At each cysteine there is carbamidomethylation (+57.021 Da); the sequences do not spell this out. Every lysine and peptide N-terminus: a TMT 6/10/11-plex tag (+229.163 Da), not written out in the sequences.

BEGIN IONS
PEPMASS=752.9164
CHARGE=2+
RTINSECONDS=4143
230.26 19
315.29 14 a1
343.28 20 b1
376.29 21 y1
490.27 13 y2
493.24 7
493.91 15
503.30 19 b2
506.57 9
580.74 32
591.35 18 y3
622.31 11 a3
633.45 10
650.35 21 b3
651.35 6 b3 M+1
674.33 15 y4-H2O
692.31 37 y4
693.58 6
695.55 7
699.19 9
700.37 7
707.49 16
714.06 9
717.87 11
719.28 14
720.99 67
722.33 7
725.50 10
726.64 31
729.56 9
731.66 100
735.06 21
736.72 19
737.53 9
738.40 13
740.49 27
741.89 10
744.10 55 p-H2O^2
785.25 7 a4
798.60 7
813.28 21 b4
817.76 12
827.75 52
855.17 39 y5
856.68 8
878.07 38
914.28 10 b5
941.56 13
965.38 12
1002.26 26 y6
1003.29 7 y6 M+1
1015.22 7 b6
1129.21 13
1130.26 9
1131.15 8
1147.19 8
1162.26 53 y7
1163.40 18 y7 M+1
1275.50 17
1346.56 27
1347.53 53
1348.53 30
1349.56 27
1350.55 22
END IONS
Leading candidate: ICFYTTNK
Conf.: almost certain, 99%
Modifications: only the fixed ones
Formula: C63[13C]8H111N13[15N]2O18S
Theoretical neutral mass: 1503.8161 Da
Bonds covered: 7 of 7
From protein: Spatacsin (SPG11, Q96JI7)
Protein positions: 759-766
Precursor neutral mass: 1503.818 Da
Order not shown by the fragments: none

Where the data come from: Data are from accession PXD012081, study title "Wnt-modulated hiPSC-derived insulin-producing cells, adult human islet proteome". Sample: Homo sapiens. Conditions of this sample: run type: fraction series; material: hiPSC-derived pancreatic endocrine cells and adult pancreatic islets (mixed in TMT pool); extract: basic pH reversed-phase peptide fraction. The sample was digested using trypsin. Mass spectrometer Orbitrap Fusion, fragmentation CID. Expect fragment mass errors of up to 0.5 m/z.